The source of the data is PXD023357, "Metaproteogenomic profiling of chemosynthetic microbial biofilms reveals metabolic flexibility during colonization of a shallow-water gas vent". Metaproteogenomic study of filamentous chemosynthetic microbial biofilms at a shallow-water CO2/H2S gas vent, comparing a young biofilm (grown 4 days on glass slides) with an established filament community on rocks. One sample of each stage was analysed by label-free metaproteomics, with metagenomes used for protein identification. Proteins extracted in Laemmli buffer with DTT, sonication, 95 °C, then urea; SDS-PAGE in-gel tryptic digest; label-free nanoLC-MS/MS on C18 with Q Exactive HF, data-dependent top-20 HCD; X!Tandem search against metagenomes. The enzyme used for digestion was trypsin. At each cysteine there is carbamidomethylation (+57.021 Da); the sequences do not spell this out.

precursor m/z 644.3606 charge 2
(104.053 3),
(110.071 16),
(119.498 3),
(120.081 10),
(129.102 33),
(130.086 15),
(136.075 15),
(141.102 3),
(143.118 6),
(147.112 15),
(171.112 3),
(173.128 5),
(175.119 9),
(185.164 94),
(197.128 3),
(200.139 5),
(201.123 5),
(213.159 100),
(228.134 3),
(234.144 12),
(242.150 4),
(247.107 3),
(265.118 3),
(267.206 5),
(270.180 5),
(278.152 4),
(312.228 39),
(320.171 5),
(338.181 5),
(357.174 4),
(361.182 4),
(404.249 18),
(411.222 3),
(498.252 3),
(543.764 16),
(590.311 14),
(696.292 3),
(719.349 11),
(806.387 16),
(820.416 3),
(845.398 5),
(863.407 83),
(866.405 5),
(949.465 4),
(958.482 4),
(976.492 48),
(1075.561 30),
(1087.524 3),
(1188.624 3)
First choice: VLVLGSEGEGLSK (weak, 50%) / VLVLGSEGEGISK (weak, 50%)
Mass alone cannot separate the I and L versions.
Annotated peaks, taking the likeliest candidate: {"129.102": "y1-H2O", "130.086": "y1-NH3", "143.118": "internal-LG-CO", "147.112": "y1", "171.112": "internal-LG", "173.128": "internal-LS-CO", "185.164": "a2", "201.123": "internal-LS", "213.159": "b2", "234.144": "y2", "270.180": "internal-VLG", "312.228": "b3", "357.174": "internal-GEGL", "404.249": "y4", "590.311": "y6", "719.349": "y7", "806.387": "y8", "845.398": "y9-H2O", "863.407": "y9", "958.482": "y10-H2O", "976.492": "y10", "1075.561": "y11"}